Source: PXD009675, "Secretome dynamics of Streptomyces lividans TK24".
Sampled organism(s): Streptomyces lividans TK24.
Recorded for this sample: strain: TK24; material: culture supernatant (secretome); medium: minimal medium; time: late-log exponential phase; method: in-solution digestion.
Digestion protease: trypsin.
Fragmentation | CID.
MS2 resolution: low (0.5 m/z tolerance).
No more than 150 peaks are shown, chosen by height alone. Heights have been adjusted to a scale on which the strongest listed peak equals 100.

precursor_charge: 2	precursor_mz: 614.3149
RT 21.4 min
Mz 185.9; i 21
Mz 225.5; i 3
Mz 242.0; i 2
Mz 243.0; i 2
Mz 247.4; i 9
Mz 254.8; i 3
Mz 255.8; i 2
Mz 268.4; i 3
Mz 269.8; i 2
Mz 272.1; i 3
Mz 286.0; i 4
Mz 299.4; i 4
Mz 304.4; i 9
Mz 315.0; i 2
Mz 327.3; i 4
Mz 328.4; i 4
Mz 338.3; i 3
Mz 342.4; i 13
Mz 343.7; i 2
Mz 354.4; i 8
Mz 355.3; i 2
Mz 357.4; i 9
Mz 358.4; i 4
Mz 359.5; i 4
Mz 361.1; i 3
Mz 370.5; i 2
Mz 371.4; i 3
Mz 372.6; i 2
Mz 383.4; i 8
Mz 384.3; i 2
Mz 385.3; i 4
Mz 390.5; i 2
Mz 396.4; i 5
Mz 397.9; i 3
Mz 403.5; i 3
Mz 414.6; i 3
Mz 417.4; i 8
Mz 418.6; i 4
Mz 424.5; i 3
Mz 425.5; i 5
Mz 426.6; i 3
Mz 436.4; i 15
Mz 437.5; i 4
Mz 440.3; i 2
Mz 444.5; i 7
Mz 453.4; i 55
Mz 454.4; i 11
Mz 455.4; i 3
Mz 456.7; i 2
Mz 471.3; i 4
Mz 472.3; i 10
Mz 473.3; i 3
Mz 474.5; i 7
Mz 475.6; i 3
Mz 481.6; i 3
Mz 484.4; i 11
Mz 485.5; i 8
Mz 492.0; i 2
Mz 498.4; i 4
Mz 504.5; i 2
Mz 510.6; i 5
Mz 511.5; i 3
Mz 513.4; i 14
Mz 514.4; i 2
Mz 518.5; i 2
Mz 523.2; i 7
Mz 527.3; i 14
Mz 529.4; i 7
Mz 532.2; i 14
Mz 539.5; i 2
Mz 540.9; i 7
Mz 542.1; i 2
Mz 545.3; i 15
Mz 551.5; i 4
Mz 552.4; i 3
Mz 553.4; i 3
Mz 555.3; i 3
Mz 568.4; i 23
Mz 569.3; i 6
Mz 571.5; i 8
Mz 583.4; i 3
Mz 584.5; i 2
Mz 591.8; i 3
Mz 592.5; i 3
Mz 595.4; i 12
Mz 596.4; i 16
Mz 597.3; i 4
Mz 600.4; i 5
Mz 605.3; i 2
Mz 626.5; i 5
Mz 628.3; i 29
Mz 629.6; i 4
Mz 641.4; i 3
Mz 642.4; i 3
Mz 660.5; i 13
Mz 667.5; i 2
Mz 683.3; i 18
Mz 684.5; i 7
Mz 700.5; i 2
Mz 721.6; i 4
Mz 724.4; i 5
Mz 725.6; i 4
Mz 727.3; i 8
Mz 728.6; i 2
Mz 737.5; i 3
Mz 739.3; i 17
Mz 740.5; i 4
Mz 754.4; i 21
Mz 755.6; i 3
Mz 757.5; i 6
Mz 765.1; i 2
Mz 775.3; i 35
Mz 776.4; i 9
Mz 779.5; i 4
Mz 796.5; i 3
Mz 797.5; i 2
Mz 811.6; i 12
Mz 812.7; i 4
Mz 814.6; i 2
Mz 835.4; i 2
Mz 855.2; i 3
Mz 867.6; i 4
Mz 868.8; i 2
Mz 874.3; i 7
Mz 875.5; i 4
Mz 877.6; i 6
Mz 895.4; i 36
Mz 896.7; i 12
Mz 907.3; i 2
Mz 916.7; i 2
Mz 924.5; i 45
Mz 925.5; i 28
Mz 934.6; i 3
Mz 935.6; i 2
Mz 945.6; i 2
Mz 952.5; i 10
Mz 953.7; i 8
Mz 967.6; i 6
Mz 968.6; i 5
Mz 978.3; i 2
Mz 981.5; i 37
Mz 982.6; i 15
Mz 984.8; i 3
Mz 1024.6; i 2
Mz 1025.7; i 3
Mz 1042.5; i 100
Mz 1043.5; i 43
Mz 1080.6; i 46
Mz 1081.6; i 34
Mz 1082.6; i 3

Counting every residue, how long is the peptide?
Residue count: 13.

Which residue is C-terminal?
Residue: glutamate (E).

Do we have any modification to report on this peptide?
No, there is none to report.

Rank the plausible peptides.
  GKPAVDDAGLGVE (near certain, 99%)

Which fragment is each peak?
mz,ion
342.4,b7++
453.4,b5
454.4,b5 isotope
527.3,y6-H2O
545.3,y6
568.4,b6
569.3,b6 isotope
683.3,b7
754.4,b8
755.6,b8 isotope
775.3,y8
776.4,y8 isotope
924.5,b10
925.5,b10 isotope
981.5,b11
982.6,b11 isotope
1042.5,y11
1043.5,y11 isotope
1080.6,b12
1081.6,b12 isotope

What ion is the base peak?
m/z 1042.5 is assigned as y11, that is, the last 11 residues (PAVDDAGLGVE), charge 1+.

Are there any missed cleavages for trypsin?
Zero missed sites.

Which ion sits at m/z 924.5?
The m/z 924.5 peak is b10, meaning the first 10 residues (GKPAVDDAGL), charge 1+.

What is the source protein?
Lipoprotein (SLIV_07660, A0ABM5QXN7), residues 355 to 367.